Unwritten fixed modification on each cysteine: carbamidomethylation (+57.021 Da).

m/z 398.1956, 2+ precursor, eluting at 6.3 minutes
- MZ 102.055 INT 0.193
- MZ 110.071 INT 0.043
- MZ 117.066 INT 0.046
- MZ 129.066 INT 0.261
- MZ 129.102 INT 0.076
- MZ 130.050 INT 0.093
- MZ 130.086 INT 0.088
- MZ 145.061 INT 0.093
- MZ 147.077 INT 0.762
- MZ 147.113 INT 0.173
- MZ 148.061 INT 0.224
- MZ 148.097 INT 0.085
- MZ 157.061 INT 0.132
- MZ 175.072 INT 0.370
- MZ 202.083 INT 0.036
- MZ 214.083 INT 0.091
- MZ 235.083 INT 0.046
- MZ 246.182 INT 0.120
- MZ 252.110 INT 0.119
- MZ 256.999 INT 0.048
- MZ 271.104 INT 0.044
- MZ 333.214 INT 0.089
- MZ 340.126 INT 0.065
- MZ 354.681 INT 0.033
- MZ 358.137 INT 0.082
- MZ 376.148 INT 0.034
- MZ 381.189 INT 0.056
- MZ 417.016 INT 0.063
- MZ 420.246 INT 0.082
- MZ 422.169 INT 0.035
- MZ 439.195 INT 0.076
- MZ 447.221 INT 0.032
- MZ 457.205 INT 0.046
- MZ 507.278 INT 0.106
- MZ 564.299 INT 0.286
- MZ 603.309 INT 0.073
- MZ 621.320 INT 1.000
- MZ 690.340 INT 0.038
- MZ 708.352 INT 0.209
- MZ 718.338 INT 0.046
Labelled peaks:
117.066 int. SG-CO
129.102 y1-H2O
130.086 y1-NH3
145.061 int. SG
147.077 a2
147.113 y1
157.061 b2-H2O
175.072 b2
202.083 int. SGG
214.083 b3-H2O
246.182 y2
271.104 b4-H2O
333.214 y3
354.681 y8++
358.137 b5-H2O
376.148 b5
420.246 y4
507.278 y5
564.299 y6
603.309 y7-H2O
621.320 y7
690.340 y8-H2O
708.352 y8
Candidate peptides:
#1 SSGGSSSVK (99%)
Modified residues: none
Elemental formula: C30H54N10O15
Monoisotopic mass: 794.3770 Da
Precursor error: -0.5 ppm
Cleavages seen: 8 of 8
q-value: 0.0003
Species: Homo sapiens

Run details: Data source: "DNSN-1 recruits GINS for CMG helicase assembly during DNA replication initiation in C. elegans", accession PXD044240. Sample species: Caenorhabditis elegans. Embryo extracts; GFP-Trap or IgG immunoprecipitation of GFP- or TAP-tagged proteins; SDS-PAGE on 4-12% Bis-Tris gels; each lane cut into 40 slices; in-gel trypsin digest; LC-MS/MS on a Q Exactive; Scaffold analysis. Protein digestion was performed with trypsin. Which instrument? Q Exactive.